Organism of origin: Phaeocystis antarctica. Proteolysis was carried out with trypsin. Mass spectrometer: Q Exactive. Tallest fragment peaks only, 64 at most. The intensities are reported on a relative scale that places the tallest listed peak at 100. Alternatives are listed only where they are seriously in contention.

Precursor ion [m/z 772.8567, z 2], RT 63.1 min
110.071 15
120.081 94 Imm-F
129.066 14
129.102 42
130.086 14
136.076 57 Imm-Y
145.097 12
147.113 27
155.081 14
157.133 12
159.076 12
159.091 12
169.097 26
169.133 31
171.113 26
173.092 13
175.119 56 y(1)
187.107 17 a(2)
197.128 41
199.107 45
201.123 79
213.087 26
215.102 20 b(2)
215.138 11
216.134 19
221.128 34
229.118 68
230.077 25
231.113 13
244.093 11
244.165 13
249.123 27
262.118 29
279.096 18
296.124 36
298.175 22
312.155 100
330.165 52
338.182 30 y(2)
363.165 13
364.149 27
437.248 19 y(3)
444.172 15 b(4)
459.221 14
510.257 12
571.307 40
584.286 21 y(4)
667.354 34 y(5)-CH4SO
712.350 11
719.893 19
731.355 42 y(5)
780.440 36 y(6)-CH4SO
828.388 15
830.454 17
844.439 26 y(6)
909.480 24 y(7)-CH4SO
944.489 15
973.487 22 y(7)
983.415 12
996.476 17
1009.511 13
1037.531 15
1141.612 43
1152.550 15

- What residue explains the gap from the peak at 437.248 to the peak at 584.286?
  The peaks are 147.038 apart, matching methionine (M) with oxidation with residue mass 147.035.

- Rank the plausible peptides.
  VDNDQELFM(ox)VYR
P(correct): 99%
Not ruled out: n/a